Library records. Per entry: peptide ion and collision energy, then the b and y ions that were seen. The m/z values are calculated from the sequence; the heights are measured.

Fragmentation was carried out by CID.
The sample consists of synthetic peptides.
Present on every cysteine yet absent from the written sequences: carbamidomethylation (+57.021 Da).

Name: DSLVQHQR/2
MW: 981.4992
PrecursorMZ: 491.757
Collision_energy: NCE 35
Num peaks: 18
175.1190 512 y1
203.0663 115 b2
284.6512 53 y4++
303.1775 270 y2
316.1503 269 b3
334.1854 196 y5++
340.6718 29 b6++
390.7274 355 y6++
404.7010 124 b7++
415.2187 250 b4
434.2434 999 y7++
440.2365 462 y3
543.2773 53 b5
568.2950 791 y4
667.3634 531 y5
680.3362 244 b6
780.4475 193 y6
808.3948 767 b7

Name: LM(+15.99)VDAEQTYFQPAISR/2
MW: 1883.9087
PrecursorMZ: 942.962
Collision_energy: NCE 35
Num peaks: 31
262.1510 6 y2
360.1952 21 b3
375.2350 38 y3
446.2722 11 y4
475.2221 35 b4
491.2613 4 y8++
541.7851 6 y9++
543.3250 999 y5
546.2592 24 b5
671.3835 307 y6
675.3018 79 b6
763.3677 9 y13++
803.3604 94 b7
812.9019 56 y14++
818.4519 384 y7
886.4196 67 y15++
904.4081 139 b8
981.5153 271 y8
1067.4714 156 b9
1082.5629 239 y9
1210.6215 178 y10
1214.5398 164 b10
1339.6641 90 y11
1342.5984 496 b11
1410.7012 58 y12
1439.6511 12 b12
1510.6882 42 b13
1525.7281 57 y13
1623.7723 194 b14
1624.7965 148 y14
1710.8043 19 b15

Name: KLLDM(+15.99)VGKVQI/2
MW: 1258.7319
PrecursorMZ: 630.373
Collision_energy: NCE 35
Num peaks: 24
242.1863 180 b2
260.1605 68 y2
355.2704 60 b3
359.2289 50 y3
387.2149 7 b7++
451.2624 12 b8++
453.2417 26 y8++
470.2973 300 b4
487.3239 60 y4
500.7966 61 b9++
544.3453 155 y5
564.8259 999 b10++
566.3257 31 y10++
617.3327 47 b5
643.4138 54 y6
716.4011 157 b6
773.4226 108 b7
790.4492 305 y7
901.5176 209 b8
905.4761 95 y8
1000.5859 254 b9
1018.5601 117 y9
1128.6445 34 b10
1131.6442 75 y10